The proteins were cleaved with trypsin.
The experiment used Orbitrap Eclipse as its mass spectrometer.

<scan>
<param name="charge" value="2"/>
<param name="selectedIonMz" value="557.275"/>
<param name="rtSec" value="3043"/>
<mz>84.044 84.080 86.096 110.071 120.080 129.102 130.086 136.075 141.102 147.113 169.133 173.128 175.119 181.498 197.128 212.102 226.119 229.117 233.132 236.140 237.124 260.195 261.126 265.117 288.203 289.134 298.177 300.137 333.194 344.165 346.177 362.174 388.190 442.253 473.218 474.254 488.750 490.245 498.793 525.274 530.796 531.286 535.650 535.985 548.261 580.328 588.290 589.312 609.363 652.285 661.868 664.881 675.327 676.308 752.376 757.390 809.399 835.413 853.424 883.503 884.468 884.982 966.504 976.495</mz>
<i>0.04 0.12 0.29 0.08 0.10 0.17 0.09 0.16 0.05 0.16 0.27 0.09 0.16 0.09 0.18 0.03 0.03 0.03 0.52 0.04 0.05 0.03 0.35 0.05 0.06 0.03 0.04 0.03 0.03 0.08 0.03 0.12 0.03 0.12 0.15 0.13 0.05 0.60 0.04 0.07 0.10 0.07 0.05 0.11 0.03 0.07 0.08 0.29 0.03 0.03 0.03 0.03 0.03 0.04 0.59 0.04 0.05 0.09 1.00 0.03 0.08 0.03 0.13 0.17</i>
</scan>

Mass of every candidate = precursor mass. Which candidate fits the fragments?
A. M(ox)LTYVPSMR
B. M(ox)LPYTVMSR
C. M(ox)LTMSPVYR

The answer is A.

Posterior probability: 0.99
Fragment matches: 86.096 (L/I immonium) | 136.075 (Y immonium) | 175.119 (y1) | 197.128 (b2-CH4SO) | 233.132 (a2) | 237.124 (TY-CO internal) | 261.126 (b2) | 265.117 (TY internal) | 289.134 (y2-NH3) | 298.177 (b3-CH4SO) | 344.165 (b3-H2O) | 362.174 (b3) | 473.218 (y4-NH3) | 490.245 (y4) | 525.274 (precursor-CH4SO^2) | 589.312 (y5) | 752.376 (y6) | 835.413 (y7-H2O) | 853.424 (y7) | 966.504 (y8)